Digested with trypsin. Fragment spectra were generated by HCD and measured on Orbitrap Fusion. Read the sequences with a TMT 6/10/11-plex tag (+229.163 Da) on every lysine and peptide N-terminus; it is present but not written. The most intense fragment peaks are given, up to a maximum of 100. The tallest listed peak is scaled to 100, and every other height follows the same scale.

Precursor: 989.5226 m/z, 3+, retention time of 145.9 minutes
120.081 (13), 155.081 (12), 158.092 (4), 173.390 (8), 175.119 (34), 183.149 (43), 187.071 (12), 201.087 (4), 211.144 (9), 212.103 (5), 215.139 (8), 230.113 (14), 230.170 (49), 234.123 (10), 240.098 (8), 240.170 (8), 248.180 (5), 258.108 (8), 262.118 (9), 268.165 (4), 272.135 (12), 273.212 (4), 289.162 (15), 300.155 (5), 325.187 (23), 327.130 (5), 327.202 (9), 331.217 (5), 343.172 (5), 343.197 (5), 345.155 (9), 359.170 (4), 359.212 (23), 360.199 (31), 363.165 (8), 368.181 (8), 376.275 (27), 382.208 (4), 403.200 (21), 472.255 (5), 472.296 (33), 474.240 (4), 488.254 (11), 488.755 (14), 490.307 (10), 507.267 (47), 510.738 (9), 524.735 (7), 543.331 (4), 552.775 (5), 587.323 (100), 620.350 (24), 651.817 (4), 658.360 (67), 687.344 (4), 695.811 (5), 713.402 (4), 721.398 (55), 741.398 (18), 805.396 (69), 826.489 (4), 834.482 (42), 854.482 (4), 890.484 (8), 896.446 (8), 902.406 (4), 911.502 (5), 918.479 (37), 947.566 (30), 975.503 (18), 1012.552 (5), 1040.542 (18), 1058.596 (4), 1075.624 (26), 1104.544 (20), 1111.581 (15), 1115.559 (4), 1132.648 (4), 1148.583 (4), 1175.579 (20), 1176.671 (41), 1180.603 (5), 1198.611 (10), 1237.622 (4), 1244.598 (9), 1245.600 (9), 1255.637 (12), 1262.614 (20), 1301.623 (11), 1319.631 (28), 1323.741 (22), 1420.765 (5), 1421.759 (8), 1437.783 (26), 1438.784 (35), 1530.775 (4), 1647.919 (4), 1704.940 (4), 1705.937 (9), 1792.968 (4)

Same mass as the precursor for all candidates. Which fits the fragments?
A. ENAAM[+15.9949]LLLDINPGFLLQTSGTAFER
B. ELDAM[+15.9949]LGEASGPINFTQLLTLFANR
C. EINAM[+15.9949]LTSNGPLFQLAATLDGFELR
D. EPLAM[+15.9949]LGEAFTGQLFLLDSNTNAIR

Best fit: B

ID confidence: very high, 99%
Fragment assignments:
120.08 Imm-F
155.08 int GP
158.09 y1-NH3
175.12 y1
183.15 int PI-CO
187.07 int DA
201.09 int EA
211.14 int PI
212.10 int TQ-H2O
215.14 int LT
230.11 int TQ
230.17 whole tag
234.12 int NF-CO
240.10 int GEA-H2O
258.11 int GEA
262.12 int NF
268.17 int GPI
272.14 y2-NH3
289.16 y2
300.16 int LDA
325.19 int PIN
331.22 a1
343.17 y3-NH3
343.20 int TQL
345.16 int NFT-H2O
359.21 b1
360.20 y3
363.17 int NFT
382.21 int GPIN
472.26 int PINF
472.30 b2
507.27 y4
587.32 b3
620.35 y5
658.36 b4
721.40 y6
741.40 b5-CH4SO
805.40 b5
834.48 y7
854.48 b6-CH4SO
890.48 a6
911.50 b7-CH4SO
918.48 b6
947.57 y8
975.50 b7
1040.54 b8-CH4SO
1058.60 y9-NH3
1075.62 y9
1104.54 b8
1111.58 b9-CH4SO
1175.58 b9
1176.67 y10
1198.61 b10-CH4SO
1244.60 b10-H2O
1245.60 b10-H2O iso1
1255.64 b11-CH4SO
1262.61 b10
1301.62 b11-H2O
1319.63 b11
1323.74 y11
1420.77 y12-NH3
1437.78 y12
1438.78 y12 iso1
1647.92 y14
1704.94 y15